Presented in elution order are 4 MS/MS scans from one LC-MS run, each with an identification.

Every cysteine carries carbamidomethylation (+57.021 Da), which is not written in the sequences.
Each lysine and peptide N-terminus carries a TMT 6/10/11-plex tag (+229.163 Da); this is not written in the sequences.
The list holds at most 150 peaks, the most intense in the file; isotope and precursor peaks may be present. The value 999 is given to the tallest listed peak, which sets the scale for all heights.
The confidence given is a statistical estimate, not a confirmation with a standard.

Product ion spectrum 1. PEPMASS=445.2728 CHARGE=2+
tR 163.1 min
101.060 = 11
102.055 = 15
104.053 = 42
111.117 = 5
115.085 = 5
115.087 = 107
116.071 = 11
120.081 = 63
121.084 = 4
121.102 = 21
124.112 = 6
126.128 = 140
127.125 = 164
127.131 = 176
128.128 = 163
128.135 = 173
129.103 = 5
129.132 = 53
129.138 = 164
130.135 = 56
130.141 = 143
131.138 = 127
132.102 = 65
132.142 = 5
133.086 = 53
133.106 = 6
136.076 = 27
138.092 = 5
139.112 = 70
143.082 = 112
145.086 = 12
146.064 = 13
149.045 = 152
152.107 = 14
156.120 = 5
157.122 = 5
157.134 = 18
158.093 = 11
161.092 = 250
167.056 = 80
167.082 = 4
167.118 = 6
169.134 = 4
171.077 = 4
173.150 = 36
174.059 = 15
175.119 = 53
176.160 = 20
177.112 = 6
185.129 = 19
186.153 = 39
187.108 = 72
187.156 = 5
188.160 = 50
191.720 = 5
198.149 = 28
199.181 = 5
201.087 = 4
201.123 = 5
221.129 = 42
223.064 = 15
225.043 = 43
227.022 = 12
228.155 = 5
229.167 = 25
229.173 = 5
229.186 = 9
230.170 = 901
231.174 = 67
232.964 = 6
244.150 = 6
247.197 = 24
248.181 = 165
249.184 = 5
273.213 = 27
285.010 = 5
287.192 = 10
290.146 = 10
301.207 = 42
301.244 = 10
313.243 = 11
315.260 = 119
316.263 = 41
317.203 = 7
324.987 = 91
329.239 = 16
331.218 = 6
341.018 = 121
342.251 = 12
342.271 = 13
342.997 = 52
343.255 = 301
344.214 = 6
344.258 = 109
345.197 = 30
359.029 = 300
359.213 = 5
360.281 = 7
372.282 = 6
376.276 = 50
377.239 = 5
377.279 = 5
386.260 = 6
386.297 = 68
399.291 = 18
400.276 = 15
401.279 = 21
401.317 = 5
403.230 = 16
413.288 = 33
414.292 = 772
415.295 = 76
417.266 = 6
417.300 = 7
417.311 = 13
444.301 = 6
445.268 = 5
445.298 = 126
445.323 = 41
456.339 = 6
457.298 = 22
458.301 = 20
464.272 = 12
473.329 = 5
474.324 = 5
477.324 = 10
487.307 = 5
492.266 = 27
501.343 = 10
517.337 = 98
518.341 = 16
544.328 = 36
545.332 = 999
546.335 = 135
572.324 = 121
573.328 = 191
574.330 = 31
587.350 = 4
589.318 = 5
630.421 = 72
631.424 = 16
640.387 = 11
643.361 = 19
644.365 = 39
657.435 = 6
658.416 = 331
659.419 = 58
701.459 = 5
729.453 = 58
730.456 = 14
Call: LAMIAAA
Match probability: 85%
Also possible: LAMLAAA (confidence 5%)
The I/L forms fit the peaks equally well.
Elemental formula: C37[13C]4H73N8[15N]O10S
Monoisotopic mass: 888.5306 Da
Intensity explained: 65%
Explained peaks for the first candidate:
y2: 161.092
b1: 343.255
b2: 414.292
b3: 545.332
b4: 658.416
b5: 729.453
y2-H2O: 143.082
a1: 315.260
a2: 386.297
a3: 517.337
a4: 630.421
a5: 701.459
int IA-CO: 157.134
int IA: 185.129
immonium M: 104.053
tag ion: 230.170
reporter ion: 126.128
reporter ion: 127.125
reporter ion: 127.131
reporter ion: 128.128
reporter ion: 128.135
reporter ion: 129.132
reporter ion: 129.138
reporter ion: 130.135
reporter ion: 130.141
reporter ion: 131.138
reporter ion iso1: 132.142
tag ion iso1: 231.174
a1 iso1: 316.263
b1 iso1: 344.258
b2 iso1: 415.295
a3 iso1: 518.341
b3 iso1: 546.335
a4 iso1: 631.424
b4 iso1: 659.419
b5 iso1: 730.456

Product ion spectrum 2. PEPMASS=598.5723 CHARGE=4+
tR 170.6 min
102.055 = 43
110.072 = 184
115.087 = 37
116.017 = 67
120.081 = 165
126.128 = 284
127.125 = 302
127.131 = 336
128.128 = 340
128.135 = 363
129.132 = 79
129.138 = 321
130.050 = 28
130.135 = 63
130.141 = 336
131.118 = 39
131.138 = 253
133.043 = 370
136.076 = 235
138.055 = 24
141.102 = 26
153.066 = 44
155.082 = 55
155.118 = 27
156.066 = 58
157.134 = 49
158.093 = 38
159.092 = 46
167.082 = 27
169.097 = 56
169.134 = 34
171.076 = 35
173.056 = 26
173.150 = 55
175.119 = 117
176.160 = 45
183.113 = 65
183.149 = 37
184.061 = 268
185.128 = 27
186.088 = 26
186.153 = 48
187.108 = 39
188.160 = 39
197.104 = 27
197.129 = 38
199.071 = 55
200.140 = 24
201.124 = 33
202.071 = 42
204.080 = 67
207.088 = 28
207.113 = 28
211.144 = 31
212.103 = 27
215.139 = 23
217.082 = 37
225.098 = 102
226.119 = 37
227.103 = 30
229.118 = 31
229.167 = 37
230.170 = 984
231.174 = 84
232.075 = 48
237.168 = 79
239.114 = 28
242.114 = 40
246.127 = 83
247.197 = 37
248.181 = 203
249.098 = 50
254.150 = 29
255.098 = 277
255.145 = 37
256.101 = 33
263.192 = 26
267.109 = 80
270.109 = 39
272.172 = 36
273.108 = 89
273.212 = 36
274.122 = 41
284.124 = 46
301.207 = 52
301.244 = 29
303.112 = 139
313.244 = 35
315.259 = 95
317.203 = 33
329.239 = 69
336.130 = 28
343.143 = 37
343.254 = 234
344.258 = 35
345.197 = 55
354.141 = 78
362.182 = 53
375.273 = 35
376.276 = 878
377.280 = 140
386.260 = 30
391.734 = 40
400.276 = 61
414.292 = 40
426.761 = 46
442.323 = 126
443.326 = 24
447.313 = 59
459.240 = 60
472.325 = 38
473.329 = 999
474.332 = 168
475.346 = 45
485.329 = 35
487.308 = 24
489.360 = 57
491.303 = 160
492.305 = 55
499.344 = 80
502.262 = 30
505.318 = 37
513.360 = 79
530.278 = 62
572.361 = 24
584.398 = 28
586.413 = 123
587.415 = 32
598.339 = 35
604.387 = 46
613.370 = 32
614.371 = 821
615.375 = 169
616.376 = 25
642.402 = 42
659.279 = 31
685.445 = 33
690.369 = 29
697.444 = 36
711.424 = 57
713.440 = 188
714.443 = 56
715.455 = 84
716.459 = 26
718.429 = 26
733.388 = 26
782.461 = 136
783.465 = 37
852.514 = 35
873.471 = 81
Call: IVGDVCLCAAYSHELPK isolated at M+1
Match probability: 99%
Also possible: n/a
Elemental formula: C100[13C]8H174N24[15N]2O30S2
Monoisotopic mass: 2389.2540 Da
Intensity explained: 68%
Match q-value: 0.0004
Protein's organism: Emiliania huxleyi
Explained peaks:
y1: 376.276
y2: 473.329
y2++: 237.168
y3: 586.413
y4: 715.455
y5: 852.514
y5++: 426.761
b1: 343.254
b2: 442.323
b3: 499.344
b4: 614.371
b5: 713.440
b6: 873.471
y4-H2O: 697.444
a1: 315.259
a5: 685.445
int GD: 173.056
int LP-CO: 183.149
int SH-CO: 197.104
int CA-CO: 204.080
int SH-H2O: 207.088
int LP: 211.144
int SH: 225.098
int CA: 232.075
int HE-CO: 239.114
int CL-CO: 246.127
int HE-H2O: 249.098
int HE: 267.109
int CL: 274.122
int CAA: 303.112
int SHE-H2O: 336.130
int SHE: 354.141
immonium E: 102.055
immonium H: 110.072
immonium C(cam): 133.043
immonium Y: 136.076
tag ion: 230.170
reporter ion: 126.128
reporter ion: 127.125
reporter ion: 127.131
reporter ion: 128.128
reporter ion: 128.135
reporter ion: 129.132
reporter ion: 129.138
reporter ion: 130.135
reporter ion: 130.141
reporter ion: 131.138
tag ion iso1: 231.174
b1 iso1: 344.258
y1 iso1: 377.280
b2 iso1: 443.326
y2 iso1: 474.332
y3 iso1: 587.415
b4 iso1: 615.375
b4 iso2: 616.376
b5 iso1: 714.443
y4 iso1: 716.459

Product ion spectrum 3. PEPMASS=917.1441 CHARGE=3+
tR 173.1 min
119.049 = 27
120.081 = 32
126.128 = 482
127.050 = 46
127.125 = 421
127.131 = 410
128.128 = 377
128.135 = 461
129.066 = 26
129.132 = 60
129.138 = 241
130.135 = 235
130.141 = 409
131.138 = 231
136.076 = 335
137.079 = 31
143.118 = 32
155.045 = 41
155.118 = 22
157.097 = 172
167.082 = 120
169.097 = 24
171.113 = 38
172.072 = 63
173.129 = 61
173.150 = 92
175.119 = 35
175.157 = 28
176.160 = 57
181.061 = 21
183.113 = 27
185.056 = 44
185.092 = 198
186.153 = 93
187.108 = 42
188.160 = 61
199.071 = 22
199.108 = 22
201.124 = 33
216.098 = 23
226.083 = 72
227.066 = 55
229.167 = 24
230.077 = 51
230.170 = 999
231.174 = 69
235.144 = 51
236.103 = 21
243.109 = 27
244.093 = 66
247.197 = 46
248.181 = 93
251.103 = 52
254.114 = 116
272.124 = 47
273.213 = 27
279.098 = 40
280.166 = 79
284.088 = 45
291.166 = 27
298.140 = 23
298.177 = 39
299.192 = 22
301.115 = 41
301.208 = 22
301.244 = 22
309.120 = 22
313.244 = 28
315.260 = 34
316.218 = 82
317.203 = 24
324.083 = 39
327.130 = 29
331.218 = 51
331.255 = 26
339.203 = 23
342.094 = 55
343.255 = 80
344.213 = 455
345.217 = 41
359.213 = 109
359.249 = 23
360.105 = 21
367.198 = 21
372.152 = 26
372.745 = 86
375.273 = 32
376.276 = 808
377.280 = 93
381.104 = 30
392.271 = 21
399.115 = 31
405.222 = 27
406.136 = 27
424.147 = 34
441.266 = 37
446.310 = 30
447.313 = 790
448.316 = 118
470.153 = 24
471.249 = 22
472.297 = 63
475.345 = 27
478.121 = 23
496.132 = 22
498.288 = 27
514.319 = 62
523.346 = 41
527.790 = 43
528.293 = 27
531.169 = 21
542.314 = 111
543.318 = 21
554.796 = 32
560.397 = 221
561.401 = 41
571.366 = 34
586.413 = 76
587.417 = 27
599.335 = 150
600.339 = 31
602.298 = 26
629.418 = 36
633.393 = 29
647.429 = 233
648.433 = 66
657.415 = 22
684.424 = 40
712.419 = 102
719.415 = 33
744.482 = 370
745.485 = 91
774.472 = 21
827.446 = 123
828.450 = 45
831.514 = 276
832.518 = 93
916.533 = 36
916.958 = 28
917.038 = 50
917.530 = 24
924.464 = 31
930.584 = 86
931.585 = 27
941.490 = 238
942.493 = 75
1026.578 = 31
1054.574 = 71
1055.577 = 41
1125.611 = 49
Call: NPTGLDNIAGNEDDYVSPSLAK isolated at M+1
Match probability: 99%
Also possible: n/a
Elemental formula: C113[13C]8H192N28[15N]2O42
Monoisotopic mass: 2747.4019 Da
Intensity explained: 82%
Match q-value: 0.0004
Protein's organism: Emiliania huxleyi
Explained peaks:
y1: 376.276
y2: 447.313
y3: 560.397
y4: 647.429
y5: 744.482
y5++: 372.745
y6: 831.514
y7: 930.584
b1: 344.213
b2: 441.266
b3: 542.314
b4: 599.335
b5: 712.419
b6: 827.446
b7: 941.490
b8: 1054.574
b9: 1125.611
y1-NH3: 359.249
y4-H2O: 629.418
b7-NH3: 924.464
a1: 316.218
a3: 514.319
a5: 684.424
a8: 1026.578
int AG: 129.066
int GL-CO: 143.118
int SP-CO: 157.097
int SP-H2O: 167.082
int VS-H2O: 169.097
int GL: 171.113
int GN: 172.072
int SL-CO: 173.129
int SL-H2O: 183.113
int SP: 185.092
int VS: 187.108
int PT: 199.108
int SL: 201.124
int NE-CO: 216.098
int NE-H2O: 226.083
int DN: 230.077
int AGN: 243.109
int NE: 244.093
int DY-CO: 251.103
int SPS-H2O: 254.114
int SPS: 272.124
int DY: 279.098
int PSL-H2O: 280.166
int PSL: 298.177
int GNE: 301.115
int EDD-H2O: 342.094
int EDD: 360.105
int AGNE: 372.152
immonium Y: 136.076
tag ion: 230.170
reporter ion: 126.128
reporter ion: 127.125
reporter ion: 127.131
reporter ion: 128.128
reporter ion: 128.135
reporter ion: 129.132
reporter ion: 129.138
reporter ion: 130.135
reporter ion: 130.141
reporter ion: 131.138
immonium Y iso1: 137.079
tag ion iso1: 231.174
b1 iso1: 345.217
y1 iso1: 377.280
y2 iso1: 448.316
b3 iso1: 543.318
y3 iso1: 561.401
b4 iso1: 600.339
y4 iso1: 648.433
y5 iso1: 745.485
b6 iso1: 828.450
y6 iso1: 832.518
y7 iso1: 931.585
b7 iso1: 942.493
b8 iso1: 1055.577

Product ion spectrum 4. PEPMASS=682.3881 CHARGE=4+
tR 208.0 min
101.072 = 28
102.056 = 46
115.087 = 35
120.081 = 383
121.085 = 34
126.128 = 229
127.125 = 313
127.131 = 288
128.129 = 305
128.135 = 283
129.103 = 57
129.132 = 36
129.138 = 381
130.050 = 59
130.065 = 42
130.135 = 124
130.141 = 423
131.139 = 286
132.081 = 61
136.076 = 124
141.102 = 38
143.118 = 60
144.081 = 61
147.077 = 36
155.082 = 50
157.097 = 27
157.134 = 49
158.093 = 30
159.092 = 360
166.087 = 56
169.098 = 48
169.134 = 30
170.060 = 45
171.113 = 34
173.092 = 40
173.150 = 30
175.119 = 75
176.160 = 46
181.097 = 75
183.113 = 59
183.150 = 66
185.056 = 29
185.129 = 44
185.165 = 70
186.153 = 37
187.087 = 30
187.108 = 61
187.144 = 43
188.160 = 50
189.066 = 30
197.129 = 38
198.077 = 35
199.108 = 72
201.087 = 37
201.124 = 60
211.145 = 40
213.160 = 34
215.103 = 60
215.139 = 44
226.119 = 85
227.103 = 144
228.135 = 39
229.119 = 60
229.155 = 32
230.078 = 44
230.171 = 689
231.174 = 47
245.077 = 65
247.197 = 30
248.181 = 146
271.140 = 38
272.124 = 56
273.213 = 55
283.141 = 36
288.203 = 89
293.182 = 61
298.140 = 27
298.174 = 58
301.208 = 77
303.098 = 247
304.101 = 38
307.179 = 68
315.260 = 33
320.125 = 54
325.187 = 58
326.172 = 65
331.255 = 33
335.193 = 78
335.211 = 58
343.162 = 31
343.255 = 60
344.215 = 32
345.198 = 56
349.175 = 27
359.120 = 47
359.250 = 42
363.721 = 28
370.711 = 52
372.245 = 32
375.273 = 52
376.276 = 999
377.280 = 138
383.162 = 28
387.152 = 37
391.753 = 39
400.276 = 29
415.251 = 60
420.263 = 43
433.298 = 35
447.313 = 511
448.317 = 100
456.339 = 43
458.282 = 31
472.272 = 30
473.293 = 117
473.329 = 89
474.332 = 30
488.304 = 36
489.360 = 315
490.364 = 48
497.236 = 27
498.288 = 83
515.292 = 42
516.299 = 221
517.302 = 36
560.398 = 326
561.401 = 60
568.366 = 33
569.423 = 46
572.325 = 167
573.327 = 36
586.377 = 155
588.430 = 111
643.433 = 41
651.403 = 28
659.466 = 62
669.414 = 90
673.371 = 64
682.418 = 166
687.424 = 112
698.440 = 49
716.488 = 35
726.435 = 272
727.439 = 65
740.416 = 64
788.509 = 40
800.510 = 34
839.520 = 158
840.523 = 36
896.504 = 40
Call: ANTPILVDGVDVM[+15.9949]PEVNGVLAK isolated at M+1
Match probability: 85%
Also possible: n/a
Elemental formula: C115[13C]8H207N27[15N]2O37S
Monoisotopic mass: 2724.5137 Da
Intensity explained: 50%
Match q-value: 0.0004
Explained peaks:
y1: 376.276
y2: 447.313
y3: 560.398
y4: 659.466
y5: 716.488
b1: 301.208
b2: 415.251
b3: 516.299
b5: 726.435
b6: 839.520
y1-NH3: 359.250
b3-H2O: 498.288
a1: 273.213
a3: 488.304
a5: 698.440
int VNG: 271.140
int VDG: 272.124
int PEV: 326.172
int EVN: 343.162
int DGVD: 387.152
int PEVNG: 497.236
immonium E: 102.056
tag ion: 230.171
reporter ion: 126.128
reporter ion: 127.125
reporter ion: 127.131
reporter ion: 128.129
reporter ion: 128.135
reporter ion: 129.132
reporter ion: 129.138
reporter ion: 130.135
reporter ion: 130.141
reporter ion: 131.139
tag ion iso1: 231.174
y1 iso1: 377.280
y2 iso1: 448.317
b3 iso1: 517.302
y3 iso1: 561.401
b5 iso1: 727.439
b6 iso1: 840.523

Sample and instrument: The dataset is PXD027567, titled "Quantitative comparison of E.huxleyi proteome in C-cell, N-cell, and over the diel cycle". The sample is from Emiliania huxleyi. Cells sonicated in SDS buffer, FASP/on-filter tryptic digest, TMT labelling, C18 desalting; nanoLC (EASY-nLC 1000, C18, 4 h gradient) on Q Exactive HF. The peptides come from proteins digested with trypsin. Fragmentation by HCD; spectra measured on Q Exactive HF.